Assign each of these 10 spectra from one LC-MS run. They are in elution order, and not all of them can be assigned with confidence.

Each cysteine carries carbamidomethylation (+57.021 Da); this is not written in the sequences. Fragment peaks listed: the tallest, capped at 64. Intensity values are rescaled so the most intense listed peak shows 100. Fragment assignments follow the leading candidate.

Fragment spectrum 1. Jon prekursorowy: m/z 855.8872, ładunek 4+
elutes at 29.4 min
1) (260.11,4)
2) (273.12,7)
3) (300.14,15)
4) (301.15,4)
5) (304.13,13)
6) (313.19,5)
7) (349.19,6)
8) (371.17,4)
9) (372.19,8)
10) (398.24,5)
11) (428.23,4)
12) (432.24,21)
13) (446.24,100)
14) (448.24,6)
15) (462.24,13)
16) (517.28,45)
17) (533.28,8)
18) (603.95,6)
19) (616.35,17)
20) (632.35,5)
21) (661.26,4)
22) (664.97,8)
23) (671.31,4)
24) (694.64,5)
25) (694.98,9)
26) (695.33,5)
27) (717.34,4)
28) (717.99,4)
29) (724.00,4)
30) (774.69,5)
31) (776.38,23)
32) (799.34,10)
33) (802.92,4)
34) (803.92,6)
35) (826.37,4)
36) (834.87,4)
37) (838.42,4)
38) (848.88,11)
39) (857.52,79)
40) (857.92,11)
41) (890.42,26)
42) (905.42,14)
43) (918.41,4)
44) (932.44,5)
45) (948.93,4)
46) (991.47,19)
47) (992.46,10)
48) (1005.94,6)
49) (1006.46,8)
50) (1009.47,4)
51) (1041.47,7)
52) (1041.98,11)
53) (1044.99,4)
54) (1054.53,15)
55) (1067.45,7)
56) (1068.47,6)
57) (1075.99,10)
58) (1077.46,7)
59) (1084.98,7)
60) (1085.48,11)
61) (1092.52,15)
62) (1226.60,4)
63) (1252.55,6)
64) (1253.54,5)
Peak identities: y4 at 446.24, y5 at 517.28, y8 at 890.42, y7 at 776.38, y9 at 991.47, y6 at 616.35, y10 at 1092.52, int. APM at 300.14, b16^2 at 905.42, b3 at 304.13, b20^2+i at 1085.48, b15^2 at 848.88, b19^2+i at 1041.98, b14^2 at 799.34, b20-18^2 at 1075.99, b19^3+i at 694.98, int. QDK at 372.19, int. SNA at 273.12, b20^2 at 1084.98, b19^2 at 1041.47, b9 at 1067.45, b18^2 at 1005.94, y11 at 1252.55, b29^3 at 1068.47, y3 at 349.19, b16^3 at 603.95, b19^3 at 694.64, int. CV at 260.11, b6 at 661.26, b17^2 at 948.93, y4-18 at 428.23, int. APMA at 371.17
What it could be:
* M(+15.99)GVNQDKYDAANHHVISNASCTTNCVAPMAK (firm, 99%)
Monoisotopic mass: 3419.5115 Da
Error: +2.4 ppm
Explained intensity: 61%
Bonds covered: 19 of 30
Specificity: one end was not made by the enzyme
Residues the ladder does not order: M1-V3, N4-D6, K7-D9, A10-H14, A30-K31

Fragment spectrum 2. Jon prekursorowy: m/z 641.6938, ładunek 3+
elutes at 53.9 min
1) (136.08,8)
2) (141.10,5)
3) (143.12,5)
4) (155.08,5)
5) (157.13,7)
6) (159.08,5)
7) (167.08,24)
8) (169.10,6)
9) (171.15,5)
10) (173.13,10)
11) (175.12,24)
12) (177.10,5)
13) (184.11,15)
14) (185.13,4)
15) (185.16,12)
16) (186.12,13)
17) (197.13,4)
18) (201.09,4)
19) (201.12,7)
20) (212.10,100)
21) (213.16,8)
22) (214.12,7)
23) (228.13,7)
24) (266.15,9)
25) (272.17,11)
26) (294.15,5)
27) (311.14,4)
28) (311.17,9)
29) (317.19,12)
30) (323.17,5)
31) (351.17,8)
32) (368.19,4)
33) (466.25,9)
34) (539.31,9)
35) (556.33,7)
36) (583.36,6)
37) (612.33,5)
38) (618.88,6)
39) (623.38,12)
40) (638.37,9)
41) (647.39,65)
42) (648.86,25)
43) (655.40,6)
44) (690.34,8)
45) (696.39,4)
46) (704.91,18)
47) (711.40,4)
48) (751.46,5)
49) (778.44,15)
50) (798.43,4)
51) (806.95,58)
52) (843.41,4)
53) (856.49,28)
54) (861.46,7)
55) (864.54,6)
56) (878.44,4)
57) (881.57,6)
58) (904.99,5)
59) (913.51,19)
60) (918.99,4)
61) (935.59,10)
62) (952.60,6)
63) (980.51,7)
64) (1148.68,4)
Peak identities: b2 at 212.10, y13^2 at 647.39, y16^2 at 806.95, y17^2 at 856.49, y1 at 175.12, y18^2 at 913.51, y14^2 at 704.91, y15^2 at 778.44, a2 at 184.11, int. NV-28 at 186.12, int. LV-28 at 185.16, y2 at 272.17, y9-17 at 935.59, b3 at 311.17, y5-17 at 539.31, y6-17 at 638.37, int. LV at 213.16, b4-17 at 351.17, y5 at 556.33, int. VGA at 228.13, int. NV at 214.12, int. AL-28 at 157.13, y11^2 at 583.36, y9 at 952.60, y6 at 655.40, y8 at 881.57, y12^2 at 618.88, y8-17 at 864.54, y7-17 at 751.46, y18-17^2 at 904.99, b3-17 at 294.15, y16-17^2 at 798.43, y11-17 at 1148.68, b4 at 368.19, y14-17^2 at 696.39, int. AL at 185.13
What it could be:
* PNVGFDGANVALLVGARPR (firm, 99%)
Monoisotopic mass: 1922.0486 Da
Error: +5.7 ppm
Explained intensity: 71%
Bonds covered: 14 of 18
Specificity: one end was not made by the enzyme
Residues the ladder does not order: N9-V10, G15-R17

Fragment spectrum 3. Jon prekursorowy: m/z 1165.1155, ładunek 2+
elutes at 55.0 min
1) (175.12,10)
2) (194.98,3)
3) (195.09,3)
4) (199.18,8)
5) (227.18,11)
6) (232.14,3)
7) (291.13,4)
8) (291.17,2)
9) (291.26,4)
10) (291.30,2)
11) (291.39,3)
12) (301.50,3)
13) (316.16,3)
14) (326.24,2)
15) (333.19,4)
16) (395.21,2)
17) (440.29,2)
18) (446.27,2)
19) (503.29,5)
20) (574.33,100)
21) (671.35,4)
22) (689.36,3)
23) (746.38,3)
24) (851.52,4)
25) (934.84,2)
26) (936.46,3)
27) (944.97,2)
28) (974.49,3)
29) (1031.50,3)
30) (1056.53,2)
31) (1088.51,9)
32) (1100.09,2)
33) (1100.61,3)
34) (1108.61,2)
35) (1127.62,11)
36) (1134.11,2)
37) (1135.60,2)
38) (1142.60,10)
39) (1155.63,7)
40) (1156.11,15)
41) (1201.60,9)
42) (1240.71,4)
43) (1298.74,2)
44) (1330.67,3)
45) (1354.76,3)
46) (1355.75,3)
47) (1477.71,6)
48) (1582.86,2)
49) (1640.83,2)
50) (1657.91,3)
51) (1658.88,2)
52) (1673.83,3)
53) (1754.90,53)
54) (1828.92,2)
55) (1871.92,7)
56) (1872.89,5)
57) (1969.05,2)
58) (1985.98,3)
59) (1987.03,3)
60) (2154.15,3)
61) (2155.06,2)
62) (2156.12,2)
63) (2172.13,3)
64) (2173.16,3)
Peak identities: y6 at 574.33, b17 at 1754.90, p-17^2 at 1156.11, b10 at 1127.62, b2 at 227.18, y1 at 175.12, y12 at 1088.51, y13 at 1201.60, a2 at 199.18, y19-17 at 1871.92, p-18^2 at 1155.63, y15 at 1477.71, y5 at 503.29, b8 at 851.52, b11 at 1240.71, y3 at 333.19, y7-18 at 671.35, y20-17 at 1985.98, y3-17 at 316.16, y8 at 746.38, y11 at 1031.50, y10 at 974.49, y19-17^2 at 936.46, y17-17 at 1673.83, b13 at 1354.76, y7 at 689.36, y2 at 232.14, y19^2 at 944.97, y4 at 446.27, b4 at 440.29, b15 at 1582.86, b3 at 326.24
What it could be:
* LLVNPTGRFEIGGPMGDAGLTGR via the M+1 peak (firm, 99%)
Monoisotopic mass: 2327.2056 Da
Explained intensity: 77%
Bonds covered: 16 of 22
Residues the ladder does not order: P5-R8, F9-E10, P14-M15

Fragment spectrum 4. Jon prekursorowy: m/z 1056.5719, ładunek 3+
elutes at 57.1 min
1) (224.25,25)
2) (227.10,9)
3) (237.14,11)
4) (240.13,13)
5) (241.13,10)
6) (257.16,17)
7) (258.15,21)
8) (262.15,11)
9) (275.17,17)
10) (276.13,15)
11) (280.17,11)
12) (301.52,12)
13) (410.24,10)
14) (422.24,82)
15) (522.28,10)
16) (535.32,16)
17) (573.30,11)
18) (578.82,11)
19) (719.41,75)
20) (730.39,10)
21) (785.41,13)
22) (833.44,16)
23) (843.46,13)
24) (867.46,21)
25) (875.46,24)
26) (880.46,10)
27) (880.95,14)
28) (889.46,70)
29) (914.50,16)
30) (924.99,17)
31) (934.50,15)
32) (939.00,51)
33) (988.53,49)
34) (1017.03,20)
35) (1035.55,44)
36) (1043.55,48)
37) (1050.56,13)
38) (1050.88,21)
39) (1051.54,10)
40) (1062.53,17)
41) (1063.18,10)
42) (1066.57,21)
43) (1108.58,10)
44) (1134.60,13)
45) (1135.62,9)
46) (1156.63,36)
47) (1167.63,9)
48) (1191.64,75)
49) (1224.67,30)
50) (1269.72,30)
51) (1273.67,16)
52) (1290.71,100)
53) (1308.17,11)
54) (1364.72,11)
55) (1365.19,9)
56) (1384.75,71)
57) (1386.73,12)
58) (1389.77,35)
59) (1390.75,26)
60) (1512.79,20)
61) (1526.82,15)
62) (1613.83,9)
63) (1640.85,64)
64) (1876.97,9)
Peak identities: y12 at 1290.71, y3 at 422.24, y6 at 719.41, y11 at 1191.64, b13 at 1384.75, b16^2 at 889.46, b15 at 1640.85, b17^2 at 939.00, b18^2 at 988.53, b10 at 1043.55, y9 at 1035.55, b11 at 1156.63, y13 at 1389.77, b12 at 1269.72, b23^2 at 1224.67, y2-17 at 258.15, b20^2 at 1066.57, b19^2 at 1017.03, b14 at 1512.79, y2-18 at 257.16, y2 at 275.17, b9 at 914.50, y4 at 535.32, y7 at 833.44, y12-17 at 1273.67, int. FQ at 276.13, y8 at 934.50, y14 at 1526.82, b16-17^2 at 880.95, p-17^3 at 1050.56, b8 at 843.46, y10 at 1134.60, int. PSIFQ at 573.30, b25-17^2 at 1308.17, b5^2 at 280.17, b11^2 at 578.82, b26-17^2 at 1364.72, int. HV at 237.14, b16-18^2 at 880.46, b2-17 at 241.13, b10^2 at 522.28, b21-17^2 at 1108.58, b7 at 730.39, b22^2 at 1167.63, b17 at 1876.97
What it could be:
* TRITSGNLAELIDQQHVVGVTTNPSIFQK via the M+1 peak (firm, 99%)
Monoisotopic mass: 3165.6782 Da
Explained intensity: 82%
Bonds covered: 21 of 28
Residues the ladder does not order: T1-S5, G6-N7, P24-S25, Q28-K29

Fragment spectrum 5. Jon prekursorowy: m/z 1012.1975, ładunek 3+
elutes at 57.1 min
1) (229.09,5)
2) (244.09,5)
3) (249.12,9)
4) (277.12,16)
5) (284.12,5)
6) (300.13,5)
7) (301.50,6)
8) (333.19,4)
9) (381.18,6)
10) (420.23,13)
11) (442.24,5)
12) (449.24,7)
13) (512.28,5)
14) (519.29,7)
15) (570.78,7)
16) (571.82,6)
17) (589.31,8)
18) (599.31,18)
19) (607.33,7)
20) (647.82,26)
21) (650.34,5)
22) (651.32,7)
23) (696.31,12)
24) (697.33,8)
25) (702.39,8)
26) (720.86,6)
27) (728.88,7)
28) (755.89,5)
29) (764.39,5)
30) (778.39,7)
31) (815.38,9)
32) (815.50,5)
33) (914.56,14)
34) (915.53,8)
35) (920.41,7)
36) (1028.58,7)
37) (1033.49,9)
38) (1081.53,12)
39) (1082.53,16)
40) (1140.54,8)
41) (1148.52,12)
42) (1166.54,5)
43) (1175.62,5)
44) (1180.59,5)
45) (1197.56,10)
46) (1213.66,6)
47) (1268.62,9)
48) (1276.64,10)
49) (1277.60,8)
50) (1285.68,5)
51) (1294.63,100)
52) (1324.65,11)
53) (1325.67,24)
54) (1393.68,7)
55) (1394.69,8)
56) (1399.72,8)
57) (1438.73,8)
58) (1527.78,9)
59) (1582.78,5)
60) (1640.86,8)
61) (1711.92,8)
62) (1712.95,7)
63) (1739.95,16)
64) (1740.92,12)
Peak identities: y12 at 1294.63, y12^2 at 647.82, y5 at 599.31, b17 at 1739.95, b8 at 914.56, y11 at 1197.56, y12-18 at 1276.64, y7 at 815.38, b15 at 1527.78, b5 at 589.31, y10 at 1140.54, b6 at 702.39, b13 at 1399.72, b16 at 1640.86, b14-18 at 1438.73, y13+i at 1394.69, y12-17 at 1277.60, b14^2 at 728.88, b11^2 at 607.33, y13 at 1393.68, b9 at 1028.58, y10^2 at 570.78, b10^2 at 571.82, b11 at 1213.66, int. PGPE at 381.18, b15-17^2 at 755.89, int. NNA at 300.13, b15^2 at 764.39, int. GPE at 284.12, int. ADG at 244.09, int. NN at 229.09, y4 at 512.28
What it could be:
* FGRLDILVNNAADGALVPGPEVTDSHLDK via the M+1 peak (firm, 99%)
Monoisotopic mass: 3032.5567 Da
Explained intensity: 57%
Bonds covered: 16 of 28
Residues the ladder does not order: F1-D5, L7-V8, A12-D13, P20-V22, T23-D24, H26-K29

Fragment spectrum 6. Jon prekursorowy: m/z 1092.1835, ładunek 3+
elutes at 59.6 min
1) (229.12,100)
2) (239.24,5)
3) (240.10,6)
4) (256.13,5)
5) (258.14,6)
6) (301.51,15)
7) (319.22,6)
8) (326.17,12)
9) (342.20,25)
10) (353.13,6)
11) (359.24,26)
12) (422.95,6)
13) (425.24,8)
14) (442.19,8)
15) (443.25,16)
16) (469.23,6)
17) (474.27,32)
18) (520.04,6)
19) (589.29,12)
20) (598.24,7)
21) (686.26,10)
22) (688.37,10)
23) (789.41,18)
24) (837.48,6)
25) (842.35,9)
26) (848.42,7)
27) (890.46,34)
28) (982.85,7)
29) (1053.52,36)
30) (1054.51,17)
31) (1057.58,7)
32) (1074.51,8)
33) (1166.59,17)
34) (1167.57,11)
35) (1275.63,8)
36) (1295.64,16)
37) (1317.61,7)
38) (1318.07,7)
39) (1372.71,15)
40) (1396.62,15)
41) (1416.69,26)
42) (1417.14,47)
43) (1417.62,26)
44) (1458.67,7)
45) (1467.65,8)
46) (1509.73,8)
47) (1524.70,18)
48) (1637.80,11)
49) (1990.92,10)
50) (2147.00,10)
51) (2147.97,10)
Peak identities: b2 at 229.12, y9 at 1053.52, y8 at 890.46, y4 at 474.27, y3 at 359.24, b3 at 342.20, y7 at 789.41, y13 at 1524.70, y10 at 1166.59, b4 at 443.25, y11 at 1295.64, y5 at 589.29, y14 at 1637.80, y19 at 2147.00, y17 at 1990.92, y6 at 688.37, b4-18 at 425.24, int. PTGGE at 442.19, b27^2 at 1458.67, y24^2 at 1317.61, int. PTG at 256.13
What it could be:
* VEITPTGGEEDGVSHEINDELYTTVDDALR (tentative, 50%)
* VEITPTGGEEDGVSHEINDELYTTVDDAIR (tentative, 50%)

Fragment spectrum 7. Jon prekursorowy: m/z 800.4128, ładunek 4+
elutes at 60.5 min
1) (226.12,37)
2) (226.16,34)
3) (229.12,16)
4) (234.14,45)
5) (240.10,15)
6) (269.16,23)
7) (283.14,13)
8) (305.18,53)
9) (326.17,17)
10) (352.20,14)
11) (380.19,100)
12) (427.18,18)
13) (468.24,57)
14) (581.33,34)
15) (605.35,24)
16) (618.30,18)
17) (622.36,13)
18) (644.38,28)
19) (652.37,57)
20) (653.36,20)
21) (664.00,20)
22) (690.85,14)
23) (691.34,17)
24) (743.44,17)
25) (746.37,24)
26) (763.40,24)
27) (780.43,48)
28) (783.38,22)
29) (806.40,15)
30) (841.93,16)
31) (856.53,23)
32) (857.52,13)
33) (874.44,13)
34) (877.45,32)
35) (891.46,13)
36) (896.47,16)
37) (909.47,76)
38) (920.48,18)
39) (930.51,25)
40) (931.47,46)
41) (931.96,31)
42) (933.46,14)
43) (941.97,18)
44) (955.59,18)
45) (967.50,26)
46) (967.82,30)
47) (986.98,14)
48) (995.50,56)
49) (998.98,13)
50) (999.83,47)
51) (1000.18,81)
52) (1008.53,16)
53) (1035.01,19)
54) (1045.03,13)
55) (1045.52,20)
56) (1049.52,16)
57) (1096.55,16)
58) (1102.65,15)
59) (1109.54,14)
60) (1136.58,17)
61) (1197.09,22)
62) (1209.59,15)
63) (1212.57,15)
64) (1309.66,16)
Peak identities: int. PGPQ at 380.19, y8 at 909.47, y4 at 468.24, y6 at 652.37, y3 at 305.18, y7 at 780.43, y28^3 at 999.83, y2 at 234.14, y5 at 581.33, y16^2 at 877.45, y27^3 at 967.50, y7-17 at 763.40, y22^2 at 1197.09, y17^2 at 941.97, int. PLD at 326.17, y10 at 1136.58, y24^2 at 1309.66, y15^2 at 841.93, y9 at 1008.53, b23^2 at 1209.59, y17-17^2 at 933.46, int. GPQ at 283.14, y8-18 at 891.46, y18^2 at 998.98, int. PKPLDA at 622.36
What it could be:
* SLPGPQPKPLDANEAGRFADQVEQALYASK via the M+1 peak (firm, 98%)
Monoisotopic mass: 3196.6153 Da
Explained intensity: 47%
Bonds covered: 17 of 29
Residues the ladder does not order: S1-L2, G4-Q6, P7-K8, P9-A12, G16-D20, S29-K30

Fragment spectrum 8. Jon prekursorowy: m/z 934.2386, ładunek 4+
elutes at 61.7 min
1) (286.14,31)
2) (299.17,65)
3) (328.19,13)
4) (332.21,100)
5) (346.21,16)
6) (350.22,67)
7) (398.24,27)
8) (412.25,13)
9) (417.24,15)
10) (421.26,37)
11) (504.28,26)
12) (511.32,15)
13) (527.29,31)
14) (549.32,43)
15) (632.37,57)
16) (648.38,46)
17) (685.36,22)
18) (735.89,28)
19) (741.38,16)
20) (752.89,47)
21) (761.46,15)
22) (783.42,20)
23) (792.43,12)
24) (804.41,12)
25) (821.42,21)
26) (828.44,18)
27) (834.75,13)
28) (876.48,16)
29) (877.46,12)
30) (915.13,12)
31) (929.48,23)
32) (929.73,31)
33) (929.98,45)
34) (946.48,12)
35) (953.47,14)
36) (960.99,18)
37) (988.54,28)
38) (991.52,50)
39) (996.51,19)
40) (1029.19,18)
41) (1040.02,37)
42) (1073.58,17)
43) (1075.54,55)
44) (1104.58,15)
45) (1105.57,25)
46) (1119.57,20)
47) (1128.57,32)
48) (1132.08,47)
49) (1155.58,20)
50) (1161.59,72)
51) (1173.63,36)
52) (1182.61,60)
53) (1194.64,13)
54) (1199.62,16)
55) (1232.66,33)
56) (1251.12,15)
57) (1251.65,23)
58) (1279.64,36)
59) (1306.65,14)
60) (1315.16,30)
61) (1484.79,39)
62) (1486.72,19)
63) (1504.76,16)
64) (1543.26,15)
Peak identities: b3-18 at 332.21, y35^3 at 1161.59, b3 at 350.22, int. VAQ at 299.17, y24^2 at 1182.61, y6 at 632.37, y22^2 at 1075.54, b9 at 991.52, y15^2 at 752.89, y23^2 at 1132.08, b6 at 648.38, p-17^4+i at 929.98, b5 at 549.32, b30-18^2 at 1484.79, y21^2 at 1040.02, b4 at 421.26, y26^2 at 1279.64, b12 at 1232.66, y34^3 at 1128.57, p-17^4 at 929.73, y27^2 at 1315.16, b14^2 at 735.89, int. VAQV at 398.24, y5 at 504.28, p-18^4 at 929.48, b13^2 at 685.36, b15-18^2 at 783.42, y30^2 at 1486.72, y20^2 at 996.51, y31^3 at 1029.19, y19^2 at 960.99, y15 at 1504.76, y3 at 346.21, b8 at 876.48, y25^2 at 1251.12, y31^2 at 1543.26, b7 at 761.46, y4 at 417.24, y27-17^2 at 1306.65, int. IVAQ at 412.25, y8 at 804.41, b15^2 at 792.43, b27^3 at 915.13
What it could be:
* HIVAQVIDDIAGHTLASASTLDTSIRGGEGDKSAQAK via the M+1 peak (firm, 99%)
Monoisotopic mass: 3731.9078 Da
Explained intensity: 78%
Bonds covered: 24 of 36
Residues the ladder does not order: H1-I2, S19-D22, T23-G27, G28-E29, G30-D31, Q35-K37

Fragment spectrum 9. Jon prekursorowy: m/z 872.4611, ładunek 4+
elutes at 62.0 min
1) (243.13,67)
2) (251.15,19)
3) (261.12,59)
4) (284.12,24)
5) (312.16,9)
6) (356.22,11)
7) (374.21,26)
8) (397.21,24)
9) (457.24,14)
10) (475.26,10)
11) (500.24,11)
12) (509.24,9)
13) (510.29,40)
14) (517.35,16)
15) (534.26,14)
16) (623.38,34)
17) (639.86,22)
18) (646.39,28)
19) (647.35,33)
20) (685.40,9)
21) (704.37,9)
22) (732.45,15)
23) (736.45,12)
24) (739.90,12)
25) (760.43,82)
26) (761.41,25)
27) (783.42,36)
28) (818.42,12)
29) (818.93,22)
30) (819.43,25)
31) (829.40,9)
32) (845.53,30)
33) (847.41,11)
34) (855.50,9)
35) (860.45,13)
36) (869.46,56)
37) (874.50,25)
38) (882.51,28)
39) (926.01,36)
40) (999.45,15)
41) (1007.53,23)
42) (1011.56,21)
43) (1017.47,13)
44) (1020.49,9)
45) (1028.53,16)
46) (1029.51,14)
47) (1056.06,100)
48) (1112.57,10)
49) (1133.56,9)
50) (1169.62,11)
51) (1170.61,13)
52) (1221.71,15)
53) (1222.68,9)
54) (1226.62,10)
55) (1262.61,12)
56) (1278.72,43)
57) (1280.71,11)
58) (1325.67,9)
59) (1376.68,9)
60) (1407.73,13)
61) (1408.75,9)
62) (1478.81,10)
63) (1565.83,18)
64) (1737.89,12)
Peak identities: y19^2 at 1056.06, b2 at 243.13, int. PY at 261.12, y16^2 at 869.46, y11 at 1278.72, y14^2 at 783.42, y17^2 at 926.01, y5 at 646.39, int. LPY at 374.21, y7 at 874.50, y15^2+i at 819.43, y6 at 761.41, int. EGPL at 397.21, int. EGP at 284.12, y18^2 at 1007.53, y15^2 at 818.93, y11^2 at 639.86, y8 at 1011.56, int. LH at 251.15, y14 at 1565.83, y4 at 517.35, y10 at 1221.71, b10-18 at 1017.47, y16-18^2 at 860.45, y13^2 at 739.90, b12 at 1262.61, y16 at 1737.89, b3 at 356.22, b8 at 847.41, y21^2 at 1169.62, int. PYIT at 475.26, y13 at 1478.81, y12^2 at 704.37, b8-18 at 829.40
What it could be:
* IELSSSTETSINLPYITASAEGPLHLDEKLTR via the M+1 peak (firm, 99%)
Monoisotopic mass: 3484.7937 Da
Explained intensity: 63%
Bonds covered: 20 of 31
Residues the ladder does not order: I1-E2, S4-E8, T9-I11, P23-L24, K29-R32

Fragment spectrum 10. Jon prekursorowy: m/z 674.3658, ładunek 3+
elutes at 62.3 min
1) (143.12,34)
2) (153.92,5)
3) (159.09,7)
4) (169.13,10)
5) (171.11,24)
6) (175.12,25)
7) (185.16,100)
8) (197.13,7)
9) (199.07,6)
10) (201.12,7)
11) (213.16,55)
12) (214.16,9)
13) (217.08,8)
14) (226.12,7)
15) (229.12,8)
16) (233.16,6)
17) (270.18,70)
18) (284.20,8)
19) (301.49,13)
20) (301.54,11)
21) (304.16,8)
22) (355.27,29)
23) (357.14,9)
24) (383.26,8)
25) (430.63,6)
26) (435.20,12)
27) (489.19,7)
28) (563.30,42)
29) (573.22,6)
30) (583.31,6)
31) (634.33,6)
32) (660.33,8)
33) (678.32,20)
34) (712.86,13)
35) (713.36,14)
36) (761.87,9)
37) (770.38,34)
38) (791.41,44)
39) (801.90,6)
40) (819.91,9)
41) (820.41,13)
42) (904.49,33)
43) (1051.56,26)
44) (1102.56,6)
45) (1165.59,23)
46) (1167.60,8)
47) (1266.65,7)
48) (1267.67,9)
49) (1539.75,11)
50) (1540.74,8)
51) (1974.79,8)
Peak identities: a2 at 185.16, b3 at 270.18, b2 at 213.16, y6 at 791.41, y4 at 563.30, y13^2 at 770.38, int. LG-28 at 143.12, y7 at 904.49, a4 at 355.27, y8 at 1051.56, y1 at 175.12, int. LG at 171.11, y9 at 1165.59, y5 at 678.32, y12^2+i at 713.36, y14^2+i at 820.41, y12^2 at 712.86, y3 at 435.20, y13 at 1539.75, y14^2 at 819.91, y13-17^2 at 761.87, b4 at 383.26, int. LD at 229.12, y2 at 304.16, int. LGI at 284.20, y10 at 1266.65, int. LD-28 at 201.12, y9^2 at 583.31
What it could be:
* VLGIVN(+0.98)GTTNFILDKMER (good, 90%)
Monoisotopic mass: 2020.0663 Da
Error: +4.6 ppm
Explained intensity: 80%
Bonds covered: 15 of 17
Residues the ladder does not order: V1-L2, G7-T8

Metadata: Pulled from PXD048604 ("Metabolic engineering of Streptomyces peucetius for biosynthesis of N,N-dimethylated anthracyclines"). Biological source: Streptomyces peucetius subsp. caesius. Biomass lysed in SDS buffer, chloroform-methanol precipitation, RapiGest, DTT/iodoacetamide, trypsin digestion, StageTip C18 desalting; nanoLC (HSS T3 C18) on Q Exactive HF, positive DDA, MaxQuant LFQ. Digest: trypsin. Mass spectrometer Q Exactive HF, fragmentation HCD.